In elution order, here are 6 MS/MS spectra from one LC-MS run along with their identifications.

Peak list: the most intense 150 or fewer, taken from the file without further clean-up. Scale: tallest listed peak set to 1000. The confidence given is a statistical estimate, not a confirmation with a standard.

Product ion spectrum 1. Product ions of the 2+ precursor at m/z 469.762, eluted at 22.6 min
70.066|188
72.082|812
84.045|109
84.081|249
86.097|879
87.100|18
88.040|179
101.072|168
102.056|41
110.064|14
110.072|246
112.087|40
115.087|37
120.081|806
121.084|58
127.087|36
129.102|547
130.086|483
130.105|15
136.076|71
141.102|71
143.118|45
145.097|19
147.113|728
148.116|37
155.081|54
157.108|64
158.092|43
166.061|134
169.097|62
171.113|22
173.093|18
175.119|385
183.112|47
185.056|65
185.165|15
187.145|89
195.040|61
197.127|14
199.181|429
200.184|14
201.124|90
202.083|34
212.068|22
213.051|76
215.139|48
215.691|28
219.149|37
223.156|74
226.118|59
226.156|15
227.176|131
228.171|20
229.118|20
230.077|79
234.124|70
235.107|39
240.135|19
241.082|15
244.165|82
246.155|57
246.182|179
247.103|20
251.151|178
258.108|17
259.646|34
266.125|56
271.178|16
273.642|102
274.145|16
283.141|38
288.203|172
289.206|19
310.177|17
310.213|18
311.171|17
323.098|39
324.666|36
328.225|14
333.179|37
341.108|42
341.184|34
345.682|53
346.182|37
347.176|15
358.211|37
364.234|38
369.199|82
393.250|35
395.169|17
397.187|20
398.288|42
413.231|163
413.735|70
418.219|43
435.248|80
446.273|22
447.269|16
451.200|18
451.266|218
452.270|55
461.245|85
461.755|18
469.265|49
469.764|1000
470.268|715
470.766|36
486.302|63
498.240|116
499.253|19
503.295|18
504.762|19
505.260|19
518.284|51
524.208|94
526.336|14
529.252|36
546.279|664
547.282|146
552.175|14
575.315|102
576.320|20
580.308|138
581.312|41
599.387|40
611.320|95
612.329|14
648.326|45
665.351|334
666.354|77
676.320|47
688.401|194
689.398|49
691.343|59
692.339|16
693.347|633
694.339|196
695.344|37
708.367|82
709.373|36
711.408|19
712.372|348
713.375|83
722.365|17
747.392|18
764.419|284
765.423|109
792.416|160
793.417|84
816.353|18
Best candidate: RFGGQFVK
Confidence in the match: 98%
Monoisotopic mass: 937.5134 Da; Species: Frankia alni; Observed mass: 937.509 Da
Matched peaks: prec(2+) = 469.764; Imm-V = 72.082; Imm-F = 120.081; y1 = 147.113; prec(2+) M+1 = 470.268; b5 = 546.279; b6 = 693.347; y1-18 = 129.102; y1-17 = 130.086; a6 = 665.351; a7 = 764.419; Imm-K-17 = 84.081; y2 = 246.182; Imm-Q = 101.072; b7 = 792.416; b5 M+1 = 547.282; a7 M+1 = 765.423; Imm-Q-17 = 84.045; b5(2+) = 273.642; b7 M+1 = 793.417; a6 M+1 = 666.354; Imm-F M+1 = 121.084; a5 = 518.284; b6-17 = 676.320; b4 = 418.219; Imm-R-17 = 112.087; y1 M+1 = 148.116; prec(2+) M+2 = 470.766; b5-17 = 529.252; y3 = 393.250; y2-18 = 228.171; y4-18 = 503.295; b5(2+) M+1 = 274.145; b6(2+) = 347.176; y1-18 M+1 = 130.105
Probably co-isolated: HQEELGLIKNPK/3 at m/z 469.26, with y2 = 244.165; b2 = 266.125; y3 = 358.211; b3 = 395.169; y4 = 486.302; b4 = 524.208; y5 = 599.387

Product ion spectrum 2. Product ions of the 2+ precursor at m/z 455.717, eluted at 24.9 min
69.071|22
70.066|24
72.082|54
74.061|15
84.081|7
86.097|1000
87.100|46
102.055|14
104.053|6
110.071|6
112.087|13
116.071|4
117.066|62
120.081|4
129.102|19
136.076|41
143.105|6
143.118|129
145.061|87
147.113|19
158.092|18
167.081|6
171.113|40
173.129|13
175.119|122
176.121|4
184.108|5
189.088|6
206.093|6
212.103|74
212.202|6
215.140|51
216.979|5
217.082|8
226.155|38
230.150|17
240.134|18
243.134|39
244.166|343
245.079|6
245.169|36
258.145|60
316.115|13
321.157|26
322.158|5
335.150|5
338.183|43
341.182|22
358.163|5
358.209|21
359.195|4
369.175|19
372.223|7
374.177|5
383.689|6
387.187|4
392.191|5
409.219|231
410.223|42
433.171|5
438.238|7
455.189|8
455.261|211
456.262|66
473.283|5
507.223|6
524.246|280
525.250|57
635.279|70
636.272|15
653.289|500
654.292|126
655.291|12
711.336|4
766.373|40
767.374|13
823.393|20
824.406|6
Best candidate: SGIEDAYR
Confidence in the match: 99%
Monoisotopic mass: 909.4192 Da; Species: Frankia alni; Observed mass: 909.419 Da
Matched peaks: Imm-L/I = 86.097; y5 = 653.289; y4 = 524.246; y3 = 409.219; int(GI-28) = 143.118; y5 M+1 = 654.292; y1 = 175.119; b2 = 145.061; y5-18 = 635.279; a2 = 117.066; b3 = 258.145; y4 M+1 = 525.250; int(IE-28) = 215.140; Imm-L/I M+1 = 87.100; y2 = 338.183; y3 M+1 = 410.223; Imm-Y = 136.076; y6 = 766.373; int(GI) = 171.113; int(IE) = 243.134; y2-17 = 321.157; y7 = 823.393; b4-18 = 369.175; y1-17 = 158.092; b3-18 = 240.134; a3 = 230.150; Imm-E = 102.055; y6 M+1 = 767.374; Imm-R-17 = 112.087; int(EDA) = 316.115; y5 M+2 = 655.291; int(ED-28) = 217.082; y4-17 = 507.223; y6(2+) = 383.689; int(ED) = 245.079; y2-17 M+1 = 322.158; int(IED) = 358.163; y3-17 = 392.191; y1 M+1 = 176.121; a4 = 359.195; b4 = 387.187

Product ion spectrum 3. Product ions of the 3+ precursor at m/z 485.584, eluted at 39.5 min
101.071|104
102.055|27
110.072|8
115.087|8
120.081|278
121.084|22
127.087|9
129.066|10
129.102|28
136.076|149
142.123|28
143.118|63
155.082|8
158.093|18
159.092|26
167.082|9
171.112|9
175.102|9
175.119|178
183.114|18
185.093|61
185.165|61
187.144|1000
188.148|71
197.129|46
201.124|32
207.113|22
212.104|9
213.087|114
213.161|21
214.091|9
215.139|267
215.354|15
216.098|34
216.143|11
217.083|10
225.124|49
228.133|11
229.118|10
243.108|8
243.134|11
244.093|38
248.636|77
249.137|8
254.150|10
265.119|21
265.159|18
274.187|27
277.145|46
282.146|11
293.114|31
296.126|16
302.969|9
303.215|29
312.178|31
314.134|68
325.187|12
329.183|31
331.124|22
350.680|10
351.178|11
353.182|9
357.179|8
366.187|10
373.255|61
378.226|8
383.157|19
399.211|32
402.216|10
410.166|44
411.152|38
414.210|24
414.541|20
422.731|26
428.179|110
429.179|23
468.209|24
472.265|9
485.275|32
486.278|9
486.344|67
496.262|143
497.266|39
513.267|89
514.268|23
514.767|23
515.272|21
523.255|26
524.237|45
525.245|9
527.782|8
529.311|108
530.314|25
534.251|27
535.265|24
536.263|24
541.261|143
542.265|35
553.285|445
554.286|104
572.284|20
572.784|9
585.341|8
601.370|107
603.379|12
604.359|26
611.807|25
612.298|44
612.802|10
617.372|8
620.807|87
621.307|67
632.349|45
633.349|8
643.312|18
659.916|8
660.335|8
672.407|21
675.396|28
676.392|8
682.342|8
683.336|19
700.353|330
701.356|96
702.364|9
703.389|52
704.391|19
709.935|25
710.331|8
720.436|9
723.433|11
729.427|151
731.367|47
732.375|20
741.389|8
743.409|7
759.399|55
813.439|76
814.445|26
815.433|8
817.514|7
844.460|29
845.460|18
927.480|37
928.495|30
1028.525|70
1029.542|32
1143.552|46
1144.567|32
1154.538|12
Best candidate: TLPDTNLFGPSHR
Confidence in the match: 99%
Monoisotopic mass: 1453.7314 Da; Species: Frankia alni; Observed mass: 1453.730 Da
Matched peaks: a2 = 187.144; y5 = 553.285; y6 = 700.353; Imm-F = 120.081; b2 = 215.139; y1 = 175.119; y4 = 496.262; int(PDTNL) = 541.261; int(PD) = 213.087; int(PDTN) = 428.179; y5 M+1 = 554.286; y6 M+1 = 701.356; y11(2+) = 620.807; y4(2+) = 248.636; y7 = 813.439; a2 M+1 = 188.148; y9 = 1028.525; int(PDT) = 314.134; y11(2+) M+1 = 621.307; int(PS) = 185.093; b2-18 = 197.129; y5(2+) = 277.145; y11-17(2+) = 612.298; y4 M+1 = 497.266; y8 = 927.480; int(PDTNL) M+1 = 542.265; int(TN) = 216.098; y3 = 399.211; int(TNL) = 329.183; y2 = 312.178; y7 M+1 = 814.445; y11-18(2+) = 611.807; y11(3+) = 414.210; y9(2+) = 514.767; int(PDTN) M+1 = 429.179; int(DTN) = 331.124; Imm-F M+1 = 121.084; y9(2+) M+1 = 515.272; y11(3+) M+1 = 414.541; y10(2+) = 572.284; y1-17 = 158.093; int(PDT-18) = 296.126; int(NL) = 228.133; b2 M+1 = 216.143; y11-17(2+) M+1 = 612.802; int(DT) = 217.083; y6(2+) = 350.680; y10(2+) M+1 = 572.784; int(PS-18) = 167.082; int(PD) M+1 = 214.091; y6 M+2 = 702.364; int(GP-28) = 127.087; int(GP) = 155.082; y4(2+) M+1 = 249.137; Imm-H = 110.072; y6-18 = 682.342
Probably co-isolated: ELGADIVVR/2 at m/z 486.28, with b2 = 243.134; y2 = 274.187; y3 = 373.255; y4 = 486.344; y5 = 601.370; y6 = 672.407; y7 = 729.427

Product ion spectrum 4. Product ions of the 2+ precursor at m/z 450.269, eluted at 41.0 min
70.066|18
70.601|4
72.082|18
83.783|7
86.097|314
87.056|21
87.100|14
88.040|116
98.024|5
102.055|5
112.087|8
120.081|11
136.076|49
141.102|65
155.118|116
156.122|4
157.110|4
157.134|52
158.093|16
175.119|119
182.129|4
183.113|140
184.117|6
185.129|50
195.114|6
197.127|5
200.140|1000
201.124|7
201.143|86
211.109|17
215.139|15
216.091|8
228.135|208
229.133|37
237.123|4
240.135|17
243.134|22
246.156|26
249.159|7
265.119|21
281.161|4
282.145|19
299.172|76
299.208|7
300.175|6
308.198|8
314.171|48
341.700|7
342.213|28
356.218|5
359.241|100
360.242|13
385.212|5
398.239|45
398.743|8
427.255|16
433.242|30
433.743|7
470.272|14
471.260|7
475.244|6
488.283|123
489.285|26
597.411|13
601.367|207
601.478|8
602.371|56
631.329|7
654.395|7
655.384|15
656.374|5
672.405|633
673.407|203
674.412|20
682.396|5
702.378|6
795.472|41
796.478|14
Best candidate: NIALELAR
Confidence in the match: 99%
Monoisotopic mass: 898.5236 Da; Species: Frankia alni; Observed mass: 898.523 Da
Matched peaks: a2 = 200.140; y6 = 672.405; Imm-L/I = 86.097; b2 = 228.135; y5 = 601.367; y6 M+1 = 673.407; y4 = 488.283; y1 = 175.119; y3 = 359.241; a2 M+1 = 201.143; b3 = 299.172; y5 M+1 = 602.371; int(IA-28) = 157.134; int(IA) = 185.129; int(ALE) = 314.171; y2-17 = 229.133; y3-17 = 342.213; y4 M+1 = 489.285; y2 = 246.156; int(LE) = 243.134; a1 = 87.056; y6 M+2 = 674.412; b3-17 = 282.145; b2-17 = 211.109; int(IALE) = 427.255; y1-17 = 158.093; y6-17 = 655.384; int(LE-28) = 215.139; y4-18 = 470.272; Imm-L/I M+1 = 87.100; y3 M+1 = 360.242; Imm-R-17 = 112.087; y4-17 = 471.260; b3 M+1 = 300.175; Imm-E = 102.055; int(LEL) = 356.218; b3-18 = 281.161; y1-18 = 157.110

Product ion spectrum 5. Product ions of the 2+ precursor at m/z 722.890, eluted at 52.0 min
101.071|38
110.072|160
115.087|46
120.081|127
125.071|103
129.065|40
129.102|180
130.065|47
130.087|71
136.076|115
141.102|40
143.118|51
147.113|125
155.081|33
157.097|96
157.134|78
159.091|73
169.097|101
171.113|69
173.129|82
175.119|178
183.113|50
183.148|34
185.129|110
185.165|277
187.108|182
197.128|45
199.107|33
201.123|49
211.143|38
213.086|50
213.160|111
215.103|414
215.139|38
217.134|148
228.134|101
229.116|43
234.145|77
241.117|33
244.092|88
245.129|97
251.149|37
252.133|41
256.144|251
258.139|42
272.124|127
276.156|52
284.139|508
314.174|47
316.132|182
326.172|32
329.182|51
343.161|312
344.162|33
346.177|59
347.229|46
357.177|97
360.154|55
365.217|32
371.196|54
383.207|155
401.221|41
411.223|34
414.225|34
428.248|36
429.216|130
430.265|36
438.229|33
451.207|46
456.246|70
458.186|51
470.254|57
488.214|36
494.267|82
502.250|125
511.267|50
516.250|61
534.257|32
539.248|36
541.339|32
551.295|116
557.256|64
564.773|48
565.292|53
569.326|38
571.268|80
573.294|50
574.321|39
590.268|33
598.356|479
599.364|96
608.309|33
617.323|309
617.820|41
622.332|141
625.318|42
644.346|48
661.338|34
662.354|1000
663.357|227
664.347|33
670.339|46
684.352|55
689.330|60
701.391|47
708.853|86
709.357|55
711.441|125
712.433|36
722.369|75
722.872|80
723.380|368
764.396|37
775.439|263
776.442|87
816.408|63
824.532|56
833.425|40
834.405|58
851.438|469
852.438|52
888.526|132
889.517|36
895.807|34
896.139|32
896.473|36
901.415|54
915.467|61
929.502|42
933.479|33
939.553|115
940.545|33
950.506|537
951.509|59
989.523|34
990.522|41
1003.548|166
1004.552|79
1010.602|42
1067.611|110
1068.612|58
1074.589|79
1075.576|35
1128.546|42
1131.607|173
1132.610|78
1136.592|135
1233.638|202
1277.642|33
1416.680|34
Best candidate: VDVGADLLPAM[Oxidation]ISK
Confidence in the match: 99%
Monoisotopic mass: 1443.7643 Da; Species: Frankia alni; Observed mass: 1443.765 Da
Matched peaks: y6 = 662.354; y6-64 = 598.356; b2 = 215.103; int(DVGA) = 343.161; y7 = 775.439; y6 M+1 = 663.357; a2 = 187.108; int(PAM[Oxidation]) = 316.132; y1-18 = 129.102; y11 = 1131.607; y9 = 1003.548; y8 = 888.526; int(LPAM[Oxidation]) = 429.216; int(DVG) = 272.124; y1 = 147.113; y7-64 = 711.441; y9-64 = 939.553; y11-64 = 1067.611; int(VGA) = 228.134; int(GADL) = 357.177; y6-64 M+1 = 599.364; int(GAD) = 244.092; y7 M+1 = 776.442; y4 = 494.267; y10 = 1074.589; y9 M+1 = 1004.552; y11 M+1 = 1132.610; y2 = 234.145; y1-17 = 130.087; b6 = 557.256; int(PAM[Oxidation]IS) = 516.250; y11-64 M+1 = 1068.612; b4 = 371.196; y6-18 = 644.346; b3 = 314.174; y3 = 347.229; b7 = 670.339; b6-18 = 539.248; y4-64 = 430.265; y13-18(2+) = 664.347; int(DVGA) M+1 = 344.162
Probably co-isolated: VLPWVQTAGGVYR/2 at m/z 723.40, with y1 = 175.119; b2 = 213.160; y5 = 551.295; y6 = 622.332; y7 = 723.380; y8 = 851.438; y9 = 950.506; y10 = 1136.592; y11 = 1233.638

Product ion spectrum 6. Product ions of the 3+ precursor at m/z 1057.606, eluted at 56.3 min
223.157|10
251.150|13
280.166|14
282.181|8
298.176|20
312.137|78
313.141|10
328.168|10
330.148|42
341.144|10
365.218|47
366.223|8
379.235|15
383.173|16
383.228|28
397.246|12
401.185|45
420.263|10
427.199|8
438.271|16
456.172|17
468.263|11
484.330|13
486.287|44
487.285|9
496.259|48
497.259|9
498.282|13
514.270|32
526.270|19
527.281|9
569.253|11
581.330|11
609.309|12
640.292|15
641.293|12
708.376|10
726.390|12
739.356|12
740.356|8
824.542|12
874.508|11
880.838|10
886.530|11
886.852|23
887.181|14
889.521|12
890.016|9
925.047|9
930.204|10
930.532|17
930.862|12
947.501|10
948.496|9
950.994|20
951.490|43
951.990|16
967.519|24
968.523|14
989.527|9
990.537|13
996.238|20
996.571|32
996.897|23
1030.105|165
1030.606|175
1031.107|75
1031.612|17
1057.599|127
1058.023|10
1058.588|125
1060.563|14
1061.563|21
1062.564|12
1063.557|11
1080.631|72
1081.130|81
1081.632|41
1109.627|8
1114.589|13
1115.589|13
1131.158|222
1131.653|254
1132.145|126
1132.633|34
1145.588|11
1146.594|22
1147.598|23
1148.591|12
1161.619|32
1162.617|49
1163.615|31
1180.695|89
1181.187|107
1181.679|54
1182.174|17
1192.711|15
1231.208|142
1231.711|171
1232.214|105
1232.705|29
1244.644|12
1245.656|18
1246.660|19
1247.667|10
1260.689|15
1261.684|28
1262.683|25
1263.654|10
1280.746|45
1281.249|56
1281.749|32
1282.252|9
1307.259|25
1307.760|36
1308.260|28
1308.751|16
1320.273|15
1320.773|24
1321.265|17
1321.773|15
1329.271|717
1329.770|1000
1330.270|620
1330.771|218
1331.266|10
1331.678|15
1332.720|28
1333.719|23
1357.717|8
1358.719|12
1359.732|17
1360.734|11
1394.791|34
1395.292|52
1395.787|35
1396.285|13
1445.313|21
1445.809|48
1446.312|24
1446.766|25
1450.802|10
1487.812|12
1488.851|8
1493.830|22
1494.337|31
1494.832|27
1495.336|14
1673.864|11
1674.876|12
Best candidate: ALPTMPVTVTTPLATTAGVRPAAEAVVAPVLR
Confidence in the match: 99%
Monoisotopic mass: 3169.7897 Da; Species: Frankia alni; Observed mass: 3169.796 Da
Matched peaks: y27(2+) M+1 = 1329.770; y27(2+) = 1329.271; y27(2+) M+2 = 1330.270; y23(2+) M+1 = 1131.653; y23(2+) = 1131.158; y27(2+) M+3 = 1330.771; y21(2+) M+1 = 1030.606; y25(2+) M+1 = 1231.711; y21(2+) = 1030.105; y25(2+) = 1231.208; prec(3+) = 1057.599; y23(2+) M+2 = 1132.145; y25(2+) M+2 = 1232.214; y24(2+) = 1180.695; y22(2+) M+1 = 1081.130; int(PTM-18) = 312.137; y21(2+) M+2 = 1031.107; y22(2+) = 1080.631; y26(2+) M+1 = 1281.249; y28(2+) M+1 = 1395.292; y29(2+) M+1 = 1445.809; b5-18 = 496.259; b4-18 = 365.218; y26(2+) = 1280.746; int(PTM) = 330.148; y22(2+) M+2 = 1081.632; y28(2+) M+2 = 1395.787; y28(2+) = 1394.791; y26(2+) M+2 = 1281.749; y30(3+) M+1 = 996.571; b5 = 514.270; y30(2+) M+1 = 1494.337; b4 = 383.228; y30(2+) M+2 = 1494.832; y27-18(2+) M+1 = 1320.773; y29(2+) M+2 = 1446.312; y30(3+) M+2 = 996.897; y30(2+) = 1493.830; y29(2+) = 1445.313; int(PVT) = 298.176; y30(3+) = 996.238; int(PTMPV) = 526.270; y27-18(2+) M+2 = 1321.265; y21(2+) M+3 = 1031.612; y27-18(2+) = 1320.273; y12 = 1192.711; y27-18(2+) M+3 = 1321.773; y30(2+) M+3 = 1495.336; int(PVT-18) = 280.166; y4 = 484.330; y28(2+) M+3 = 1396.285; y8 = 824.542; y18(2+) = 889.521; int(PVTV) = 397.246; int(PTM-18) M+1 = 313.141; int(MPV) = 328.168; b5-18 M+1 = 497.259; y18(2+) M+1 = 890.016; y19(2+) = 925.047; y26(2+) M+3 = 1282.252; b3 = 282.181; int(PTMP) = 427.199; b23(2+) = 1109.627; b4-18 M+1 = 366.223
Probably co-isolated: VLPDGGELAVTADDTSAVLLR/2 at m/z 1056.57, with y9 = 989.527; y10 = 1060.563; y11 = 1161.619; y12 = 1260.689

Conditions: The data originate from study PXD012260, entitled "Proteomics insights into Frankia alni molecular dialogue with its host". Taxonomy: Frankia alni ACN14a. Sample conditions: strain: ACN14a. Digested with trypsin. Data acquired on Q Exactive.